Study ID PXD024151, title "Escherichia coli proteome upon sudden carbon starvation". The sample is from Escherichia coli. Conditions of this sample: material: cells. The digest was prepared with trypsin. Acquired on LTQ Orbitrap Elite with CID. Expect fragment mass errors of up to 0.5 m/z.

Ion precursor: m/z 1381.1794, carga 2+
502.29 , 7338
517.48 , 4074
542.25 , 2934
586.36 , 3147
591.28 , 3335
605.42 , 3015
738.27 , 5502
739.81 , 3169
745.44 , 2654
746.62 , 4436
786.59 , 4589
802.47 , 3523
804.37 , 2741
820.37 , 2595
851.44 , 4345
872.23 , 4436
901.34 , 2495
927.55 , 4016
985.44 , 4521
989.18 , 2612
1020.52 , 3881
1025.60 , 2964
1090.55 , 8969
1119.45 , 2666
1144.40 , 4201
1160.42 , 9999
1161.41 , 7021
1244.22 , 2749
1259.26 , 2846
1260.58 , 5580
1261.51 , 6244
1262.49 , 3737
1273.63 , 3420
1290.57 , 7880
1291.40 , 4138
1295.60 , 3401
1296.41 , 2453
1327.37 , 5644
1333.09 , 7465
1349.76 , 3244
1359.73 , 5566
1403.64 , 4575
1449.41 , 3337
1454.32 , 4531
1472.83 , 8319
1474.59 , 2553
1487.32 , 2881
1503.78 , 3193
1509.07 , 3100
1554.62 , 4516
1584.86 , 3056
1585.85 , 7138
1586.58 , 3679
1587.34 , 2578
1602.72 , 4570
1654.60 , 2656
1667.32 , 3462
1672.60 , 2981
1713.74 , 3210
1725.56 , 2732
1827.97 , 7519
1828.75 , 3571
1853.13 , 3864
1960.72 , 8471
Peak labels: [(745.44, "y6"), (802.47, "y7"), (1160.42, "y11"), (1161.41, "y11+i"), (1290.57, "b13"), (1291.40, "b13+i"), (1403.64, "b14"), (1474.59, "a15"), (1584.86, "y15"), (1672.60, "b17"), (1827.97, "y18")]
Sequence: NM(ox)ITGAAQMDGAILVVAATDGPM(ox)PQTR (prob. 50%); alternatively NMITGAAQM(ox)DGAILVVAATDGPM(ox)PQTR (prob. 40%)
From protein: Elongation factor Tu (tufA, P0A6N3); Position in protein: 91-117; Organism: Escherichia coli; Precursor neutral mass: 2760.344 Da